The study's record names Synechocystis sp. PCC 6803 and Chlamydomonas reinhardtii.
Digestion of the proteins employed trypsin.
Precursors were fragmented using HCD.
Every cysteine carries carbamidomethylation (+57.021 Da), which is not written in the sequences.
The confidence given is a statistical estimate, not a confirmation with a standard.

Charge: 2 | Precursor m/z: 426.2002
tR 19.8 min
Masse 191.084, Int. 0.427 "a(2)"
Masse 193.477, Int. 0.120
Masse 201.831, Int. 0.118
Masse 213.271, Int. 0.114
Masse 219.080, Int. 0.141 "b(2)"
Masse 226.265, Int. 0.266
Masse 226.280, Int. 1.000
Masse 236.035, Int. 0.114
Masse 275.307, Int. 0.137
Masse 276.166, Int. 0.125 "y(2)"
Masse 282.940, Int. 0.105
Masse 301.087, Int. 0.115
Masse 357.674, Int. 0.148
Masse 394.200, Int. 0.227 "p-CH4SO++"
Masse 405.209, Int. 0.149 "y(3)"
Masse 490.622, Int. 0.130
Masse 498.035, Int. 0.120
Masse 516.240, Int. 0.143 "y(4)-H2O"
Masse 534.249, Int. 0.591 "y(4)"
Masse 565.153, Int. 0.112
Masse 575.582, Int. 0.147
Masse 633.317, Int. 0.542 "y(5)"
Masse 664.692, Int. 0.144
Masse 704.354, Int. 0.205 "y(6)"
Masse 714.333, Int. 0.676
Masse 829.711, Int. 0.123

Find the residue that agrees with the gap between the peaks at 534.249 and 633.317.
Peak-to-peak difference 99.068; matches valine (V), residue mass 99.068.

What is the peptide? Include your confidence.
M(+15.99)AVEETR (confidence 99%)

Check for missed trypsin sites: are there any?
Missed sites: 0.